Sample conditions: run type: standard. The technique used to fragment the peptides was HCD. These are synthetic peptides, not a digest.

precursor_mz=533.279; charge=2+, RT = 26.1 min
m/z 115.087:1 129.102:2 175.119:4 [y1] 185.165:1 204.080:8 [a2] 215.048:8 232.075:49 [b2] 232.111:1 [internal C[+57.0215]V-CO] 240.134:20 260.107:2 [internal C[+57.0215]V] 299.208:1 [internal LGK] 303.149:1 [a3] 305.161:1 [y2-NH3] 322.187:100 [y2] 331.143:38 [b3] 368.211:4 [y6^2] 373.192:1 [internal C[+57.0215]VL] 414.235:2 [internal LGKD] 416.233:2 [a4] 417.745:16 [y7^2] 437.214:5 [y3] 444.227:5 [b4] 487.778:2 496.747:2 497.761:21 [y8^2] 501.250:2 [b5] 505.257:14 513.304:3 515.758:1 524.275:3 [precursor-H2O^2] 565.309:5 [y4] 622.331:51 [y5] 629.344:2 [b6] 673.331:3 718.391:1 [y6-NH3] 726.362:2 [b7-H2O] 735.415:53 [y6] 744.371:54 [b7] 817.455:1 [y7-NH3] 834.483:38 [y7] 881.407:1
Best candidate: AC[+57.0215]VLGKDFR (confidence 99%)
Formula: C46H76N14O13S
Matched intensity: 89%
Measured neutral mass: 1064.543 Da